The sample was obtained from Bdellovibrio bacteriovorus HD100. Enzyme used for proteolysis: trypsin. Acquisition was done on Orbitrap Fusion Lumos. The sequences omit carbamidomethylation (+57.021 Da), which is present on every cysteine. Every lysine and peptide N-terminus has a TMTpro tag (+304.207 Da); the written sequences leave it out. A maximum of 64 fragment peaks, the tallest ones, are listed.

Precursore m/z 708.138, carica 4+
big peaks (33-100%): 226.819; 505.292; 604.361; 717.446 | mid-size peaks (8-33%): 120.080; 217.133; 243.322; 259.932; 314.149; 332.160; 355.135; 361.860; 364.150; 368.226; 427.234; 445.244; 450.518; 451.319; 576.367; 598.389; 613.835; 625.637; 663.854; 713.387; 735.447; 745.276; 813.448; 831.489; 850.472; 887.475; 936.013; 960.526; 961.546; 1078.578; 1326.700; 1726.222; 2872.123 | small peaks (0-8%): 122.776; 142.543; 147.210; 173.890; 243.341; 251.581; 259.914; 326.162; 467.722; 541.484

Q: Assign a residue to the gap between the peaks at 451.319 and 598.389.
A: The interval measures 147.070 and matches phenylalanine (F), residue mass 147.068.

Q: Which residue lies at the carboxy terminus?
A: The residue is lysine (K).

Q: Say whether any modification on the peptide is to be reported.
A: Negative.

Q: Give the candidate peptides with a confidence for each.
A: AEVLNEPFSLVTFDIDHFK
Conf.: 99%

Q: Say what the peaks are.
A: [(604.361, "b3"), (717.446, "b4"), (505.292, "b2"), (831.489, "b5"), (813.448, "y11(2+)"), (850.472, "y4"), (598.389, "y2"), (451.319, "y1"), (735.447, "y3"), (663.854, "y8(2+)"), (960.526, "b6"), (713.387, "y9(2+)"), (1326.700, "y8"), (120.080, "immonium F"), (1078.578, "y6"), (314.149, "int(PFS-18)"), (332.160, "int(PFS)"), (445.244, "int(PFSL)"), (576.367, "a3"), (368.226, "y3(2+)"), (364.150, "int(TFD)")]

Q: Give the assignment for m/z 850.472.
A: The identity of the m/z 850.472 peak is y4: the last 4 residues (DHFK), charge 1+.

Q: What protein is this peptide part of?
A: diguanylate cyclase (Bd0742, Q6MPU8), residues 182 to 200.